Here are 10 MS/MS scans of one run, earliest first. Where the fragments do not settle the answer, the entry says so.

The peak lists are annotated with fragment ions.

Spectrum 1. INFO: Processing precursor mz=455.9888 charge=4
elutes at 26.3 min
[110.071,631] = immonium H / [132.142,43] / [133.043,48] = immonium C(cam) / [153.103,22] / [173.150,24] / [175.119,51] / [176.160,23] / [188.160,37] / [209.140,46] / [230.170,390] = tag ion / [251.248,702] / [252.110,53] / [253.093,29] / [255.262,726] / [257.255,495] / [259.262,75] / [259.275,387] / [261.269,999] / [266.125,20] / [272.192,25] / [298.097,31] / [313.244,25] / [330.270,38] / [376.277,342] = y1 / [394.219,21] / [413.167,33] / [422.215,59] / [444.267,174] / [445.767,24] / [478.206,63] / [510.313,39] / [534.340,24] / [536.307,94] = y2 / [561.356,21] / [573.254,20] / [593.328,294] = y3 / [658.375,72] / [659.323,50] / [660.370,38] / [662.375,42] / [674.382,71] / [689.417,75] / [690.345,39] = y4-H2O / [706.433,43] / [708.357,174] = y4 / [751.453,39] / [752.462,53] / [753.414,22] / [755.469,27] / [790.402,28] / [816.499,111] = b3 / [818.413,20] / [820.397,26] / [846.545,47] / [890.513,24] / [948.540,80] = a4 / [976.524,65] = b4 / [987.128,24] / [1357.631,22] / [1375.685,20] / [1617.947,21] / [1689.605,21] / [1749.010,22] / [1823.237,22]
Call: (tmt)-NK(tmt)DC(cam)HDGC(cam)K(tmt)
Probability: 98%
Formula: C66[13C]12H128N19[15N]3O23S2
Share of listed intensity explained: 31%
Backbone bonds with an ion: 6 of 8
Source protein: Uncharacterized protein (MGAL_10B077710, A0A8B6BF74)
Location: 63-71

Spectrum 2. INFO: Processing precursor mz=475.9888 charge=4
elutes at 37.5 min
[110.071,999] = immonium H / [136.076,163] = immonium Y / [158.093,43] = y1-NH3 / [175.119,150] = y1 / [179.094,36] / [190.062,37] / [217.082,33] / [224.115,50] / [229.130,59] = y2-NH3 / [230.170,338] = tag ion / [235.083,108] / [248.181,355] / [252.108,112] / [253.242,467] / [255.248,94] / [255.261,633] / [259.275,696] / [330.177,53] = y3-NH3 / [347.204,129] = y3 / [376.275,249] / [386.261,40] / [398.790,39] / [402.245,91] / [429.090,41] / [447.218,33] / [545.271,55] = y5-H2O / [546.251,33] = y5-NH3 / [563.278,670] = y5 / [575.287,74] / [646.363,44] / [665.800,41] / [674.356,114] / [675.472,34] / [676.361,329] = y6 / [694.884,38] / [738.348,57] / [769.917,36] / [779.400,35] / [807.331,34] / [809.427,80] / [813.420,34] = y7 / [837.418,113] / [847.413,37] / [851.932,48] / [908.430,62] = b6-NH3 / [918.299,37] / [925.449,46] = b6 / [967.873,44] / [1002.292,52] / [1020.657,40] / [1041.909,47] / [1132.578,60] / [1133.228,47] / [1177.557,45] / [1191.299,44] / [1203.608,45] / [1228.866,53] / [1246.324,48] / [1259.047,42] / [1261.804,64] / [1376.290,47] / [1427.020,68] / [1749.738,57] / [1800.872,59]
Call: (tmt)-NHVTDEYHISETAR
Probability: 90%
Formula: C78[13C]4H126N23[15N]O28
Share of listed intensity explained: 40%
Backbone bonds with an ion: 6 of 13
Source protein: Transglutaminase 1 (MGAL_10B017019, A0A8B6CK43)
Location: 91-104

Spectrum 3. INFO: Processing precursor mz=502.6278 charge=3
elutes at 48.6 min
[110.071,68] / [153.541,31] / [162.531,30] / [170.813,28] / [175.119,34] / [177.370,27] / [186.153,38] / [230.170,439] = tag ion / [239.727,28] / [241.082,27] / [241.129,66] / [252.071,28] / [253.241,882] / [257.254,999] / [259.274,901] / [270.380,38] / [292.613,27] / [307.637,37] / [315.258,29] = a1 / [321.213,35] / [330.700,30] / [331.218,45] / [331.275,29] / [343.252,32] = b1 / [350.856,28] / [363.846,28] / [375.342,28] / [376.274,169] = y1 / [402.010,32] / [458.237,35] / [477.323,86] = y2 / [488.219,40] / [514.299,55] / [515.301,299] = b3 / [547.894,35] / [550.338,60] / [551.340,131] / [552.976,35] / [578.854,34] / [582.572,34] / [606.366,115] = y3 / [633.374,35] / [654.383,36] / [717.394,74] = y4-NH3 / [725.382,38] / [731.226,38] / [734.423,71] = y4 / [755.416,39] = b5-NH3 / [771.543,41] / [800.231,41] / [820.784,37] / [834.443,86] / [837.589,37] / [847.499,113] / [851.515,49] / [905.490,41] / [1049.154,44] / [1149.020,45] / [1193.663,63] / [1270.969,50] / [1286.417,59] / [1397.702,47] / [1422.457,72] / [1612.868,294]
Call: (tmt)-LGDTRQETK(tmt)
Probability: 90%
Formula: C58[13C]8H114N16[15N]2O21
Share of listed intensity explained: 20%
Backbone bonds with an ion: 6 of 8

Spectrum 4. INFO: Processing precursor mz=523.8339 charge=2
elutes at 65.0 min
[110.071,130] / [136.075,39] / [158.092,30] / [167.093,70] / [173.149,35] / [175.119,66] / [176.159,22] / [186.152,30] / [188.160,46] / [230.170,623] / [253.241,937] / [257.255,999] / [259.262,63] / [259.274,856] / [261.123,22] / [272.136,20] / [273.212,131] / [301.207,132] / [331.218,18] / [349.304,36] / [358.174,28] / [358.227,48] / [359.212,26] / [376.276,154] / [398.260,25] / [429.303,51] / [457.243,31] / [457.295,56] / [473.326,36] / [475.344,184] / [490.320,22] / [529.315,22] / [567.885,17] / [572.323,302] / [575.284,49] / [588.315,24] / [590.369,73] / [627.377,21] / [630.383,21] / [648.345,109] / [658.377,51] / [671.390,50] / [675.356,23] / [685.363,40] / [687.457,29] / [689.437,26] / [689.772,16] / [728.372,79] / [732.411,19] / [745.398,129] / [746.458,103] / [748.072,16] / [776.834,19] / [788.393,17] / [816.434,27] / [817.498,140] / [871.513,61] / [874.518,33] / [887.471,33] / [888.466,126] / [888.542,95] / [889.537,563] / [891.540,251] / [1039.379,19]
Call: unknown

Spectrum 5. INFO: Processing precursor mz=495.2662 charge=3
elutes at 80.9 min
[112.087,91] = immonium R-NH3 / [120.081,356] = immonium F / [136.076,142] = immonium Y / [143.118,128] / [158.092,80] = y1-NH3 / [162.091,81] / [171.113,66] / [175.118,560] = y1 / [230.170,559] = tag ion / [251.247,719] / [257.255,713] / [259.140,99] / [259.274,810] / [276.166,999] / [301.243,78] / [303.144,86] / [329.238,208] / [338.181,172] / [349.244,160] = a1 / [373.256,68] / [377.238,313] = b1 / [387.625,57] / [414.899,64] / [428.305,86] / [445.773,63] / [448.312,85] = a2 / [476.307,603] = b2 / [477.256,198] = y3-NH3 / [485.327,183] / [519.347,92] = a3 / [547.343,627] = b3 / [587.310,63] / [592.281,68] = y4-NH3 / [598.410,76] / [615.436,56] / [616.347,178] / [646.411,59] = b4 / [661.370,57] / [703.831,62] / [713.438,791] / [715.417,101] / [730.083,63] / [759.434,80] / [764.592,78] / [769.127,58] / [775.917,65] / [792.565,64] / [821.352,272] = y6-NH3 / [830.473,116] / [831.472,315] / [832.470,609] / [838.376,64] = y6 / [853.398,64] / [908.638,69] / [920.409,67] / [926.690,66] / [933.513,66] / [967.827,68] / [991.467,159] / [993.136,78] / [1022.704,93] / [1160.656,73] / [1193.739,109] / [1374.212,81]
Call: (tmt)-FVAVNDDYRR
Probability: 80%

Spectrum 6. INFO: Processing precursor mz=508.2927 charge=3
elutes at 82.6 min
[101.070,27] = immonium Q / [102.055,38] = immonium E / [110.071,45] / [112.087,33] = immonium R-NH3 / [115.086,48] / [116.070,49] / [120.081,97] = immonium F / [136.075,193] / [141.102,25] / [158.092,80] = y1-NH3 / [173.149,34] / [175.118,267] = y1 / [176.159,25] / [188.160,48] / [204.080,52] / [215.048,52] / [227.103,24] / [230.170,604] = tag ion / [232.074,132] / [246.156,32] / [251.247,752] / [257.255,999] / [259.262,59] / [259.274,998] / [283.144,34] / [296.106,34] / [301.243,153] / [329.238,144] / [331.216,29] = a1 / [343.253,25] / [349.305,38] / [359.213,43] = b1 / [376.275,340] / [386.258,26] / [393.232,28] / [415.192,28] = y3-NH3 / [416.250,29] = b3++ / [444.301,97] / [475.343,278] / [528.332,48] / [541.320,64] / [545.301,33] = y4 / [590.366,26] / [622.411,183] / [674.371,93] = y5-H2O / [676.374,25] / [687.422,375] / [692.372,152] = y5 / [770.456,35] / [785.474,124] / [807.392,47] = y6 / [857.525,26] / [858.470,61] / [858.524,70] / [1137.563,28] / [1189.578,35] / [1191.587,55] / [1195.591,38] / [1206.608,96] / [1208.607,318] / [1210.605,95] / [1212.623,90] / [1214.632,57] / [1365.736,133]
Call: (tmt)-EK(tmt)DFLQER
Probability: 85%
Formula: C62[13C]8H113N15[15N]2O20
Share of listed intensity explained: 19%
Backbone bonds with an ion: 5 of 7
Source protein: Neurabin (MGAL_10B001781, A0A8B6DH68)
Location: 1247-1254

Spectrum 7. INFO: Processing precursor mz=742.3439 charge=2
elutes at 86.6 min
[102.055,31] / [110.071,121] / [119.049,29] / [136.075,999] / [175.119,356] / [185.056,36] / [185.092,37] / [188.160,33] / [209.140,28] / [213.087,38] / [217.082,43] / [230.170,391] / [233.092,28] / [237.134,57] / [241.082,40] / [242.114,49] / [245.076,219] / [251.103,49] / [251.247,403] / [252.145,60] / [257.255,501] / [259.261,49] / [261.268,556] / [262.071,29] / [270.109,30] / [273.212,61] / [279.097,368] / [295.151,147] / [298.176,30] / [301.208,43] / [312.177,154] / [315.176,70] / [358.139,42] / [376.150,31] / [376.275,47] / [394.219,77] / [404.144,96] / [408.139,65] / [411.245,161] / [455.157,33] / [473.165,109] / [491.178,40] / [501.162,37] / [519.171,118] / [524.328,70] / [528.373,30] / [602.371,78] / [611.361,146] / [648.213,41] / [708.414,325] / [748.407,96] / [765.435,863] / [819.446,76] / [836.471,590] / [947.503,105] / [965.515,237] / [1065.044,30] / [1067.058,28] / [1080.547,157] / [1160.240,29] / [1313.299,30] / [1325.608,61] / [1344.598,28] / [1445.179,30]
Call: unassigned

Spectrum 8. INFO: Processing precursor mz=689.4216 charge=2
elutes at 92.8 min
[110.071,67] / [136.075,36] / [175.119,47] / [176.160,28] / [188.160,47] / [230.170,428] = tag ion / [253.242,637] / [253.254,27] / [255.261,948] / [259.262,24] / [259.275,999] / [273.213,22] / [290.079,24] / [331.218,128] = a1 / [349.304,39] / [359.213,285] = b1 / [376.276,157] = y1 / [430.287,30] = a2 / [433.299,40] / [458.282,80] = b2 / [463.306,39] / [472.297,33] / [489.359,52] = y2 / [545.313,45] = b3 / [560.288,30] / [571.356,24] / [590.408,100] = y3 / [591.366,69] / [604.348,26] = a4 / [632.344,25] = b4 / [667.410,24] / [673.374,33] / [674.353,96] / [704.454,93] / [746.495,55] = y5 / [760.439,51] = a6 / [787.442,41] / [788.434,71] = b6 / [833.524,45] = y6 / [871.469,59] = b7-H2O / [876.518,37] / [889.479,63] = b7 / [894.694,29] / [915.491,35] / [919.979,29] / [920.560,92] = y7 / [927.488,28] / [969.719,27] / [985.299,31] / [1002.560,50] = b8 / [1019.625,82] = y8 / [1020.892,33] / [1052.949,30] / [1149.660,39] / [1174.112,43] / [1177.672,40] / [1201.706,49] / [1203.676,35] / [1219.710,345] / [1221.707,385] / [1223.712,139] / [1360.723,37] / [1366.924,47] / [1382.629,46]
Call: (tmt)-EVSSGVTLK(tmt)
Probability: 95%
Formula: C55[13C]8H110N12[15N]2O19
Share of listed intensity explained: 28%
Backbone bonds with an ion: 7 of 8

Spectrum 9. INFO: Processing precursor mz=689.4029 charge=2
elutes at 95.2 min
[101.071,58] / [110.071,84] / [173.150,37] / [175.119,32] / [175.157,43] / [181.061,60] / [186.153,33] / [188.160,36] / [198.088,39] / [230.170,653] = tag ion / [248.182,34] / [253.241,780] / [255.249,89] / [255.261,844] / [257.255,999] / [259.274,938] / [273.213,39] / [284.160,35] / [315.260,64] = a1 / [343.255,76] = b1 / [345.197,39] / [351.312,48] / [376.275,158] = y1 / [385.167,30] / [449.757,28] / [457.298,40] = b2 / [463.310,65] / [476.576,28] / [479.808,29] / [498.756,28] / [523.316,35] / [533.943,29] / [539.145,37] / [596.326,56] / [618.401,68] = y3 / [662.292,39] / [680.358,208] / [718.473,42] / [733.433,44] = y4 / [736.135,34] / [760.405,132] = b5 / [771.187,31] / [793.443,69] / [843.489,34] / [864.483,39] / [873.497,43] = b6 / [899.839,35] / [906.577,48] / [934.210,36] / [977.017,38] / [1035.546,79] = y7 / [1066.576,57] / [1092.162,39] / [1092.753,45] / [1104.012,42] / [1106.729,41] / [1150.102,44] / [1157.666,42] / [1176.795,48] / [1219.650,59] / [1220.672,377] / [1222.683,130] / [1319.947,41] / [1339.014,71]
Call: (tmt)-INSTDLEK(tmt)
Probability: 70%

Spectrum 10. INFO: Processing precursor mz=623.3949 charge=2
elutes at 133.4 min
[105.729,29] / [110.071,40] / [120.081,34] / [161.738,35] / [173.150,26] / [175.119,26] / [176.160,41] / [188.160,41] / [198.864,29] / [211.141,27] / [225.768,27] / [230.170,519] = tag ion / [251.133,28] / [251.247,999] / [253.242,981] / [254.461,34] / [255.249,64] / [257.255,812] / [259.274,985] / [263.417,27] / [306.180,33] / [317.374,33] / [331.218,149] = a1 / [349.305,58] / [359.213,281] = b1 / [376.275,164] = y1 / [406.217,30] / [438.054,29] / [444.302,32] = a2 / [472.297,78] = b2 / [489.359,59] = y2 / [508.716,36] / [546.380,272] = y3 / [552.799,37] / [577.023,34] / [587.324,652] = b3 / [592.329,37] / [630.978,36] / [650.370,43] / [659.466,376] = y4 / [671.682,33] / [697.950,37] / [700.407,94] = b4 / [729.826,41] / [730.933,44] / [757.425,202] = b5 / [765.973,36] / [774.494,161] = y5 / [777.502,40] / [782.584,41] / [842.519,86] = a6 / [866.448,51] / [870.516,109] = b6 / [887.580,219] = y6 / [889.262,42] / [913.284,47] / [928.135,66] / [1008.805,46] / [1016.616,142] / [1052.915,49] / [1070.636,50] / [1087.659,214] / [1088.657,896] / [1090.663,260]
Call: (tmt)-ELDLGLK(tmt)
Probability: 90%
Formula: C51[13C]8H102N10[15N]2O16
Share of listed intensity explained: 34%
Backbone bonds with an ion: 6 of 6

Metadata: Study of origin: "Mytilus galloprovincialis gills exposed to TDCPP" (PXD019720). The specimen is from Mytilus galloprovincialis. The peptides result from digestion with trypsin. Recorded on LTQ Orbitrap Elite.